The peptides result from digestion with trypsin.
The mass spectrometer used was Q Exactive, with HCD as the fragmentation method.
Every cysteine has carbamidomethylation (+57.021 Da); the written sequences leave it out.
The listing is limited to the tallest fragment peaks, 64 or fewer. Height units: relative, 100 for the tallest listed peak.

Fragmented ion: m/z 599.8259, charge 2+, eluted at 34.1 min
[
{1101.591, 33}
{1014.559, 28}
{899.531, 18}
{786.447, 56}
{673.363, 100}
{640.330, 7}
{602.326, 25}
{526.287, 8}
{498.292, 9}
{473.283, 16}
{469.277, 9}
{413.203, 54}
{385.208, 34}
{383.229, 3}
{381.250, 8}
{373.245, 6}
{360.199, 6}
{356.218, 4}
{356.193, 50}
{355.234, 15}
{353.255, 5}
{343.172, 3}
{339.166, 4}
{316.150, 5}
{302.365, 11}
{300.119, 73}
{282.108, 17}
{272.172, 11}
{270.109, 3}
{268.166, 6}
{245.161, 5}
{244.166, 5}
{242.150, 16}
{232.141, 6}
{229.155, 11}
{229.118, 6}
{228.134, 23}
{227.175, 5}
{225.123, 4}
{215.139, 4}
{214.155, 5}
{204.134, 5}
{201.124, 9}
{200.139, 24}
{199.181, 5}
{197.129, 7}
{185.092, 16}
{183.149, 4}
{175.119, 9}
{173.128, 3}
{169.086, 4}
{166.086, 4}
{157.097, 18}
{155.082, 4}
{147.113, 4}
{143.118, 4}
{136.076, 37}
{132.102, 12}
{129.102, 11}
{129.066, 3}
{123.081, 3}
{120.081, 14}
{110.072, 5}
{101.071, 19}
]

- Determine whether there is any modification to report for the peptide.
  No, there is none to report.

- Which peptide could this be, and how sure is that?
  {"PSDLIAELQGR": "99%"}

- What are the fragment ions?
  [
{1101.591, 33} y10
{1014.559, 28} y9
{899.531, 18} y8
{786.447, 56} y7
{673.363, 100} y6
{640.330, 7} unassigned
{602.326, 25} y5
{526.287, 8} b5
{498.292, 9} a5
{473.283, 16} y4
{469.277, 9} unassigned
{413.203, 54} b4
{385.208, 34} a4
{383.229, 3} unassigned
{381.250, 8} unassigned
{373.245, 6} unassigned
{360.199, 6} y3
{356.218, 4} unassigned
{356.193, 50} unassigned
{355.234, 15} unassigned
{353.255, 5} unassigned
{343.172, 3} y3-NH3
{339.166, 4} unassigned
{316.150, 5} int SDL
{302.365, 11} unassigned
{300.119, 73} b3
{282.108, 17} b3-H2O
{272.172, 11} unassigned
{270.109, 3} unassigned
{268.166, 6} unassigned
{245.161, 5} unassigned
{244.166, 5} unassigned
{242.150, 16} int LQ
{232.141, 6} y2
{229.155, 11} unassigned
{229.118, 6} int DL
{228.134, 23} unassigned
{227.175, 5} int LI
{225.123, 4} unassigned
{215.139, 4} unassigned
{214.155, 5} int LQ-CO
{204.134, 5} unassigned
{201.124, 9} int DL-CO
{200.139, 24} unassigned
{199.181, 5} int LI-CO
{197.129, 7} unassigned
{185.092, 16} b2
{183.149, 4} unassigned
{175.119, 9} y1
{173.128, 3} unassigned
{169.086, 4} unassigned
{166.086, 4} unassigned
{157.097, 18} a2
{155.082, 4} unassigned
{147.113, 4} unassigned
{143.118, 4} unassigned
{136.076, 37} unassigned
{132.102, 12} unassigned
{129.102, 11} unassigned
{129.066, 3} unassigned
{123.081, 3} unassigned
{120.081, 14} unassigned
{110.072, 5} unassigned
{101.071, 19} imm(Q)
]

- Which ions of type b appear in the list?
  b2, b3, b4 and b5.

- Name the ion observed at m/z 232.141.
  The ion y2 gives the peak at m/z 232.141; it corresponds to the last 2 residues (GR), charge 1+.

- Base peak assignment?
  You are looking at y6 at m/z 673.363, which corresponds to the last 6 residues (AELQGR), charge 1+.